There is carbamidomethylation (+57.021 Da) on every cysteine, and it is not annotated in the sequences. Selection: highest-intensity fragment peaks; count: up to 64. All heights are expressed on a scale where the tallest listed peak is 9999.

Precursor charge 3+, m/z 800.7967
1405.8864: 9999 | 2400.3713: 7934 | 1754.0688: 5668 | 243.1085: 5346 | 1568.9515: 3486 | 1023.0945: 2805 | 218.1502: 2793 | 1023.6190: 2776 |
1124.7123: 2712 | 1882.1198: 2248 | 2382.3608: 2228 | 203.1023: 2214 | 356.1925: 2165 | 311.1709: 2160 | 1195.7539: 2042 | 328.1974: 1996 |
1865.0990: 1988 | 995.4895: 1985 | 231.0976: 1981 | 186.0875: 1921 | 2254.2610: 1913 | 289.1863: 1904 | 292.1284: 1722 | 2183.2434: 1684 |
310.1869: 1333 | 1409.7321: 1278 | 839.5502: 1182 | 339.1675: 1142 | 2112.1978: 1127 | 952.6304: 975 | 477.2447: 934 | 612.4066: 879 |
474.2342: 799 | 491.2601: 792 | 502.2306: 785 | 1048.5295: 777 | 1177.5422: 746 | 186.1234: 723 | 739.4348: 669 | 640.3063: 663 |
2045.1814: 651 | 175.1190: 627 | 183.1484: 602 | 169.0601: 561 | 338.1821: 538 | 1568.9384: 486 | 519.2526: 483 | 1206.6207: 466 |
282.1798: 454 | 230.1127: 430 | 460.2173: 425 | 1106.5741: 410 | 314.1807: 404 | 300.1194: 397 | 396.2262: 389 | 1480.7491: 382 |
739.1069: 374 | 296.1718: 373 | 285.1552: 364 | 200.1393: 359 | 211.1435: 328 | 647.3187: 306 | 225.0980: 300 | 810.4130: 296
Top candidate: ANGLYQGKYPLATALARPLIAAK, 99%
Modified residues: none; Elemental formula: C111H182N30O29; Theoretical neutral mass: 2399.3689 Da; Explained intensity: 78%; Cleavages seen: 15 of 22; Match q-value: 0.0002; Organism: Nitrososphaera viennensis; Neutral mass: 2399.368 Da; Order not shown by the fragments: A1-N2, G7-K8, P10-L11, T13-A14, A16-R17, P18-I20
Fragment assignments:
1405.8864: 9999 <y14> | 2400.3713: 7934 <p> | 1754.0688: 5668 <y17> | 243.1085: 5346 <b3> | 1568.9515: 3486 <y15> | 1023.0945: 2805 <y19^2> | 218.1502: 2793 <y2> | 1023.6190: 2776 <unassigned> |
1124.7123: 2712 <y11> | 1882.1198: 2248 <y18> | 2382.3608: 2228 <unassigned> | 203.1023: 2214 <unassigned> | 356.1925: 2165 <b4> | 311.1709: 2160 <unassigned> | 1195.7539: 2042 <y12> | 328.1974: 1996 <a4> |
1865.0990: 1988 <y18-NH3> | 995.4895: 1985 <b9> | 231.0976: 1981 <unassigned> | 186.0875: 1921 <b2> | 2254.2610: 1913 <b22> | 289.1863: 1904 <y3> | 292.1284: 1722 <int YQ> | 2183.2434: 1684 <b21> |
310.1869: 1333 <unassigned> | 1409.7321: 1278 <unassigned> | 839.5502: 1182 <y8> | 339.1675: 1142 <b4-NH3> | 2112.1978: 1127 <b20> | 952.6304: 975 <y9> | 477.2447: 934 <int YQGK> | 612.4066: 879 <y6> |
474.2342: 799 <unassigned> | 491.2601: 792 <a5> | 502.2306: 785 <b5-NH3> | 1048.5295: 777 <unassigned> | 1177.5422: 746 <unassigned> | 186.1234: 723 <int GK> | 739.4348: 669 <y21^3 M+1> | 640.3063: 663 <unassigned> |
2045.1814: 651 <y19> | 175.1190: 627 <unassigned> | 183.1484: 602 <int PL-CO> | 169.0601: 561 <b2-NH3> | 338.1821: 538 <b4-H2O> | 1568.9384: 486 <unassigned> | 519.2526: 483 <b5> | 1206.6207: 466 <unassigned> |
282.1798: 454 <int PLA> | 230.1127: 430 <unassigned> | 460.2173: 425 <unassigned> | 1106.5741: 410 <unassigned> | 314.1807: 404 <int QGK> | 300.1194: 397 <unassigned> | 396.2262: 389 <unassigned> | 1480.7491: 382 <unassigned> |
739.1069: 374 <y21^3> | 296.1718: 373 <unassigned> | 285.1552: 364 <int NGL> | 200.1393: 359 <y2-H2O> | 211.1435: 328 <int PL> | 647.3187: 306 <b6> | 225.0980: 300 <b3-H2O> | 810.4130: 296 <unassigned>

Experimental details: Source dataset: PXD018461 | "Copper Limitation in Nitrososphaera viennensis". Sample: Nitrososphaera viennensis EN76. The study examines how the soil ammonia-oxidizing archaeon Nitrososphaera viennensis responds to copper limitation induced by the chelator TETA. Transcriptomics compared copper-limited and copper-replete cultures. Proteomics covered only two copper-limited cultures harvested on day 13, with no control proteomes. Protease used: trypsin. Measurements were performed with Q Exactive Plus as the instrument. Peaks come from MaxQuant's processed lists, in which most multiply charged fragments are given as 1+.